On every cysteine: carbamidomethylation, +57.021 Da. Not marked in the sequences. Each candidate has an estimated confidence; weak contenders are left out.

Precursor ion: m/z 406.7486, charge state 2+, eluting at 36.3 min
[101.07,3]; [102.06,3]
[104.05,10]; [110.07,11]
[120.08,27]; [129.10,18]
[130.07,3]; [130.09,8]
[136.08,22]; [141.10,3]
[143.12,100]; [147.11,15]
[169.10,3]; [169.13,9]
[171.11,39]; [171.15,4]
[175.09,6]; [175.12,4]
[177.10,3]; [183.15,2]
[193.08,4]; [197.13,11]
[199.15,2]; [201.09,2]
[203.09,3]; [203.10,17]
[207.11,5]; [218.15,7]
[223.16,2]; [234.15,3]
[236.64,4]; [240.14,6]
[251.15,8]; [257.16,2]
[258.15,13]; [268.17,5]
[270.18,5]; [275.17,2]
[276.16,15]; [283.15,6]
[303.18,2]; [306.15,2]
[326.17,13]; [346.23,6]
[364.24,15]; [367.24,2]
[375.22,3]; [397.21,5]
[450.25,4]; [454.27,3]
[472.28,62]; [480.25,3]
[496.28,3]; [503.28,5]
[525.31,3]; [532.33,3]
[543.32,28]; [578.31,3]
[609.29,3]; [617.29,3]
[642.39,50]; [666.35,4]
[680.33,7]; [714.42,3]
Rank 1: AVVAPVEK
Conf.: secure, 99%
Modifications: none
Elemental formula: C37H65N9O11
Monoisotopic mass: 811.4804 Da
Precursor error: +2.8 ppm
Share of listed intensity explained: 66%
Backbone bonds with an ion: 6 of 7
Neutral mass: 811.483 Da
Fragment ions: imm E 102.06; y1-H2O 129.10; y1-NH3 130.09; AP-CO internal 141.10; a2 143.12; y1 147.11; AP internal 169.10; PV-CO internal 169.13; b2 171.11; VV-CO internal 171.15; PV internal 197.13; VV internal 199.15; y4++ 236.64; y2-H2O 258.15; VAP internal 268.17; b3 270.18; y2 276.16; PVE internal 326.17; VVAP internal 367.24; y3 375.22; APVE internal 397.21; y4-H2O 454.27; y4 472.28; y5-H2O 525.31; y5 543.32; y6 642.39

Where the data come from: Source organism: Homo sapiens. Conditions of this sample: material: saliva; clinical group: healthy. Peptide fragmentation: HCD.